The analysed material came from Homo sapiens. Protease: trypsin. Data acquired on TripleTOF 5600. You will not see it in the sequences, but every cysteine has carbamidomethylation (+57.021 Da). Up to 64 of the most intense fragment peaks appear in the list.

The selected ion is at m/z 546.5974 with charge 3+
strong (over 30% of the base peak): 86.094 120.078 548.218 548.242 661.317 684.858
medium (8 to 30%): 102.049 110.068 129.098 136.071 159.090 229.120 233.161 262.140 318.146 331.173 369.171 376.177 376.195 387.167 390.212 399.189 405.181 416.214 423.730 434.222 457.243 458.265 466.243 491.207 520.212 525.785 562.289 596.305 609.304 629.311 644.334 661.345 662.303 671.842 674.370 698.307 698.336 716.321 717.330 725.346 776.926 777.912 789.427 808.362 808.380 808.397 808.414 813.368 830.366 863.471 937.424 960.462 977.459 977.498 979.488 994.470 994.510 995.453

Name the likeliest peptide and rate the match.
1) LDSTQVGEFLGDNDK (near certain)

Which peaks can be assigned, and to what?
262.14: y2 +DK, 376.18: y3 +N, 491.21: y4 +D, 661.32: y6 +LG, 808.38: y7 +F, 937.42: y8 +E, 229.12: b2 +LD, 644.33: b6, 977.46: b9 +GEF, 399.19: b4-H2O, 813.37: b8-NH3, 416.21: int. STQV, 86.09: imm L/I, 120.08: imm F